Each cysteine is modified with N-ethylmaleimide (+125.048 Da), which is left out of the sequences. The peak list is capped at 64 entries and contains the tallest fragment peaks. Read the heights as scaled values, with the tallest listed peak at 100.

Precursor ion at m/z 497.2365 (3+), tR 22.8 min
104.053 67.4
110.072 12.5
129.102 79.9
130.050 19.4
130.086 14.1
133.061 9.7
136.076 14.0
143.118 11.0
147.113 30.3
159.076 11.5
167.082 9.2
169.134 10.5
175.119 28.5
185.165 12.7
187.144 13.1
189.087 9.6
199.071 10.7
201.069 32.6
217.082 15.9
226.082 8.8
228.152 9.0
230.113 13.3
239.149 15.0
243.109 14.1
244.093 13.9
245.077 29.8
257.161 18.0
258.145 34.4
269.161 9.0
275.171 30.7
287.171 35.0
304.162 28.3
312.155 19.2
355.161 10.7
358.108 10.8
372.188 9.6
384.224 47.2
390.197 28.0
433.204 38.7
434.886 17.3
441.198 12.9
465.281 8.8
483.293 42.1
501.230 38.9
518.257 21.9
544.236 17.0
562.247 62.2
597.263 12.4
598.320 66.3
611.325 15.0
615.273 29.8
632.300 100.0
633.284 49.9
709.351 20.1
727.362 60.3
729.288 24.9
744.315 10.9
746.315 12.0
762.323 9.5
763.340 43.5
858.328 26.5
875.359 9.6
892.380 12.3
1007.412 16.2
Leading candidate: KSAPVDEMNQDQK (secure, 99%)
Modified residues: none
Chemical formula: C60H100N18O24S
Precursor error: -0.1 ppm
Residues whose order the peaks leave open: K1-A3
Peaks accounted for:
147.11,y1
275.17,y2
390.20,y3
518.26,y4
632.30,y5
763.34,y6
892.38,y7
1007.41,y8
287.17,b3
384.22,b4
483.29,b5
598.32,b6
727.36,b7
129.10,y1-H2O
130.09,y1-NH3
257.16,y2-H2O
258.15,y2-NH3
372.19,y3-H2O
501.23,y4-NH3
615.27,y5-NH3
746.32,y6-NH3
875.36,y7-NH3
269.16,b3-H2O
465.28,b5-H2O
709.35,b7-H2O
159.08,internal-SA
217.08,internal-DE-CO
243.11,internal-NQ
244.09,internal-QD
245.08,internal-DE
312.16,internal-PVD
441.20,internal-PVDE
104.05,M immonium

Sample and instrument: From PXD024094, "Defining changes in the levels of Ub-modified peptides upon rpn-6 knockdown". Material from Caenorhabditis elegans was analysed. Conditions of this sample: material: whole worms; genotype: wild type; time: day 5 of adulthood; extract: diGly (K-ε-GG) peptide enrichment; treatment: vector RNAi (control). enzyme=trypsin. Acquisition details: instrument Q Exactive HF, fragmentation HCD.